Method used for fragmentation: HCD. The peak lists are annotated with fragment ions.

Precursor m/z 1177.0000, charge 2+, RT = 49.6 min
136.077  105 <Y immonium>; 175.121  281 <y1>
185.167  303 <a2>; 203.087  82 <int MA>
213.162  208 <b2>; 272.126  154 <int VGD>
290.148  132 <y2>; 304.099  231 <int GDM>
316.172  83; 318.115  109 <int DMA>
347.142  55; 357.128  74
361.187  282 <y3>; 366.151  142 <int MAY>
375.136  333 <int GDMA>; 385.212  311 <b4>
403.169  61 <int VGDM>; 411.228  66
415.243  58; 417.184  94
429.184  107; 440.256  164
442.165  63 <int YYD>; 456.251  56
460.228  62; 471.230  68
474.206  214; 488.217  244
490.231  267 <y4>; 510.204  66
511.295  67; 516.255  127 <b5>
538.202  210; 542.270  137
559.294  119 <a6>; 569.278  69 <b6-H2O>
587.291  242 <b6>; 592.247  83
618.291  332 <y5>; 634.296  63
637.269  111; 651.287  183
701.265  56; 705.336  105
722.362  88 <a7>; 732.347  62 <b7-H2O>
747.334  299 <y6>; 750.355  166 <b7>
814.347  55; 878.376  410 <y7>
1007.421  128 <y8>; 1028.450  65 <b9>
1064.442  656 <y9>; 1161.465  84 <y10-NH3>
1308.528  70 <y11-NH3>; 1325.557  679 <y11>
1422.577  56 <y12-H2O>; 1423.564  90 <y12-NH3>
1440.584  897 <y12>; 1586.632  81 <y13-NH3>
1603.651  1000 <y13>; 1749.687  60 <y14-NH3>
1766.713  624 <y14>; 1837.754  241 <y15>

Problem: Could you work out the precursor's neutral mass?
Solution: Take the m/z, subtract 1.00728, multiply what remains by 2, and you get 2351.985 Da.

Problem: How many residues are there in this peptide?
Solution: Residues: 20.

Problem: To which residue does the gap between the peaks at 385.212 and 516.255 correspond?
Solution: The step is 131.043; methionine (M) has residue mass 131.040 and matches it.

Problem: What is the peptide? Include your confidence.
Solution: LVGDMAYYDFNGEMEQEADR [very strong, 99%]

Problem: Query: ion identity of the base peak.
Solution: At m/z 1603.651 the ion is y13, which denotes the last 13 residues (YDFNGEMEQEADR), charge 1+.